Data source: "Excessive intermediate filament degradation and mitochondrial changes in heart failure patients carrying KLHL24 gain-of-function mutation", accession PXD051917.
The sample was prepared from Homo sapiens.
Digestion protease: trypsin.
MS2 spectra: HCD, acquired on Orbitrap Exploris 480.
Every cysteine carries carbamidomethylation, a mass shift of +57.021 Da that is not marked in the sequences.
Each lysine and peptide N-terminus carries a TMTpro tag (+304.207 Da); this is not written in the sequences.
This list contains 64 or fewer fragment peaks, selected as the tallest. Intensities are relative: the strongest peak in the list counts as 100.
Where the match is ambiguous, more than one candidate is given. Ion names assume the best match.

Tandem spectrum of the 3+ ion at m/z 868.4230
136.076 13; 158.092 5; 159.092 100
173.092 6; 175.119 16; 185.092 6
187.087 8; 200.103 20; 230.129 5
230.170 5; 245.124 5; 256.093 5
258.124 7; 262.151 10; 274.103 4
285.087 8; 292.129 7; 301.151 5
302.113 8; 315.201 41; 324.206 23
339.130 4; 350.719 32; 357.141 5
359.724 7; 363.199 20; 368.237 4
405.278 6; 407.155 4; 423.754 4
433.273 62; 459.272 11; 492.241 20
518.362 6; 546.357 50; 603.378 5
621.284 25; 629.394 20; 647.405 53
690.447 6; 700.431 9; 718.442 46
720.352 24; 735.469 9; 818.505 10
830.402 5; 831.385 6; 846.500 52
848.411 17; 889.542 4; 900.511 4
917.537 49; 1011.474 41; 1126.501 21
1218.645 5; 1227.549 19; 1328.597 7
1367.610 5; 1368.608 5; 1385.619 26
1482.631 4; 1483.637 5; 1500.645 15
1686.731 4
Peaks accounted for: 175.119 is y1 | 262.151 is y2 | 363.199 is y3 | 492.241 is y4 | 621.284 is y5 | 720.352 is y6 | 848.411 is y7 | 1011.474 is y8 | 1126.501 is y9 | 1227.549 is y10 | 1328.597 is y11 | 1385.619 is y12 | 1500.645 is y13 | 1686.731 is y14 | 433.273 is b1 | 546.357 is b2 | 647.405 is b3 | 718.442 is b4 | 846.500 is b5 | 917.537 is b6 | 1218.645 is b8 | 158.092 is y1-NH3 | 245.124 is y2-NH3 | 830.402 is y7-H2O | 831.385 is y7-NH3 | 1367.610 is y12-H2O | 1482.631 is y13-H2O | 629.394 is b3-H2O | 700.431 is b4-H2O | 900.511 is b6-NH3 | 405.278 is a1 | 518.362 is a2 | 690.447 is a4 | 818.505 is a5 | 889.542 is a6 | 173.092 is internal-TA | 200.103 is internal-AQ | 230.129 is internal-AW-CO | 256.093 is internal-DGT-H2O | 258.124 is internal-AW | 274.103 is internal-DGT | 292.129 is internal-YQ | 301.151 is internal-TAQ | 302.113 is internal-WD | 407.155 is internal-DYQ | 136.076 is immonium Y | 159.092 is immonium W | 1368.608 is y12-H2O+i | 1483.637 is y13-H2O+i
Possible identities:
1) QITAQAWDGTTDYQVEETSR (prob. 0.99)
Modified residues: only the fixed ones
Monoisotopic mass: 2602.2472 Da
Error: -0.0 ppm
Intensity explained: 83%
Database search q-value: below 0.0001
Source protein: 17S U2 SnRNP complex component HTATSF1 (HTATSF1, O43719)
Residues whose order the peaks leave open: none